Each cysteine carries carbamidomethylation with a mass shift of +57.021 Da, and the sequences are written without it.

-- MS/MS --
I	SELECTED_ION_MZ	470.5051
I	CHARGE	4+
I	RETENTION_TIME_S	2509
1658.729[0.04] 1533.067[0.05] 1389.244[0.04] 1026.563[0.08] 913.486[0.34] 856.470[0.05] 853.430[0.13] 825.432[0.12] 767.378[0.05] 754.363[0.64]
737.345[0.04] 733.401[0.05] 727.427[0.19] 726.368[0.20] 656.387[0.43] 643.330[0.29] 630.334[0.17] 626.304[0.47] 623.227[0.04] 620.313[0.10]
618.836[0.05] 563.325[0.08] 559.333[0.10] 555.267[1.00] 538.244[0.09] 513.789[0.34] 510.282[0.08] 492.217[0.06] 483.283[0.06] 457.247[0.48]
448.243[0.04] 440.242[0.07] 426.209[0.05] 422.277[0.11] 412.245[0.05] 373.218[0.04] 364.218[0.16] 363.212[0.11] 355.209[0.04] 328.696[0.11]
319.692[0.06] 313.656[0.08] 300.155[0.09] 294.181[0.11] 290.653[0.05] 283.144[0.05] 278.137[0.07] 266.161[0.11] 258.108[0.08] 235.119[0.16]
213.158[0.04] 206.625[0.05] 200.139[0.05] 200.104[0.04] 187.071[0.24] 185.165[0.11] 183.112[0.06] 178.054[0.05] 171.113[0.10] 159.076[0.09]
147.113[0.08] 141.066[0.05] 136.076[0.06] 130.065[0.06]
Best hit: NNPGFIVRKVYDTVEK
Match probability: 85%
Next best: something unlisted (15%)
Calculated mass: 1877.9999 Da; Error: -4.6 ppm; Backbone bonds with an ion: 4 of 15; Order not shown by the fragments: N1-I6, V7-K9, Y11-E15
Fragment assignments: 754.363 [y6], 626.304 [b6-NH3], 513.789 [b9 2+], 643.330 [b6], 853.430 [y7], 147.113 [y1], 563.325 [b10 2+], 136.076 [imm(Y)], 737.345 [y6-NH3]

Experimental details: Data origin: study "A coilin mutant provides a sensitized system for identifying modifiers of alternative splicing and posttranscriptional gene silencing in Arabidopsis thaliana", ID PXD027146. Sample species: Arabidopsis thaliana. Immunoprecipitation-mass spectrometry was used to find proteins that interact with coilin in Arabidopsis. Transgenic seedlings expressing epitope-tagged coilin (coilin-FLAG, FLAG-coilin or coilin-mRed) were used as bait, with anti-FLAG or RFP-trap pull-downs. Protein cleavage by trypsin. Spectra from Q Exactive, fragmentation method HCD.